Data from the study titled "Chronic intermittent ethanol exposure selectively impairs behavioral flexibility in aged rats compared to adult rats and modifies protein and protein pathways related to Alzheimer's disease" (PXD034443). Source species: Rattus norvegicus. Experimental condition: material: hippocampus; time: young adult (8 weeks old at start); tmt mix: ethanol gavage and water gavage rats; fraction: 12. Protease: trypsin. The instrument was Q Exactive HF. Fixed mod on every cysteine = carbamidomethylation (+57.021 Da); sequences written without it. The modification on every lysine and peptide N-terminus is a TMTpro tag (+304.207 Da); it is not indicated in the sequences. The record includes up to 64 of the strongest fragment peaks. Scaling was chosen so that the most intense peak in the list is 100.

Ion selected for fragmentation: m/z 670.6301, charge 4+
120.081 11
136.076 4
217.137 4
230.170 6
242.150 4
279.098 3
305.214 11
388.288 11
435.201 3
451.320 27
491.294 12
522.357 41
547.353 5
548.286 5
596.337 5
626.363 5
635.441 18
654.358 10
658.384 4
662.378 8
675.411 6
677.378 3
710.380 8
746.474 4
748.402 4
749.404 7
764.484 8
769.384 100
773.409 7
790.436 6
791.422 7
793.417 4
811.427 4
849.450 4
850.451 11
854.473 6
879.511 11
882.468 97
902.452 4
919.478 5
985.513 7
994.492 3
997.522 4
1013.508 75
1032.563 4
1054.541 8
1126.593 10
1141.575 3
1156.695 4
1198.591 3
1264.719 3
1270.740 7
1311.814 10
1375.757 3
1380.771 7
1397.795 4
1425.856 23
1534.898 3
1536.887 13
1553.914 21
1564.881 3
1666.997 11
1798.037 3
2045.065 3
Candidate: WYDLMIQNKDELAK, probability 0.99
PTMs: only the fixed ones | Calculated mass: 2678.4923 Da | Mass error: -0.4 ppm | Bond coverage: 13 of 13 | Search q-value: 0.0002 | Taxon: Rattus norvegicus | Order taken from the database: none
Identified fragments: immonium Y 136.076 | internal IQ 242.150 | internal YD 279.098 | cleaved tag 305.214 | y1 451.320 | b1 491.294 | y2 522.357 | internal NK 547.353 | a2 626.363 | y3 635.441 | b2 654.358 | internal NKD 662.378 | internal QNK 675.411 | internal KDE 677.378 | y4-H2O 746.474 | y4 764.484 | b3 769.384 | internal QNKD 790.436 | internal NKDE 791.422 | a4 854.473 | y5 879.511 | b4 882.468 | a5 985.513 | b5 1013.508 | b6 1126.593 | y6 1311.814 | y7 1425.856 | y8-NH3 1536.887 | y8 1553.914 | y9 1666.997 | y10 1798.037 | b11 2045.065
Probably mixed in: SFGGGTGSGFTSLLMER, 3+, precursor 670.01. Ions: y3 435.201 | y4 548.286 | b3 596.337 | b5 710.380 | y6 748.402 | b6 811.427 | y7 849.450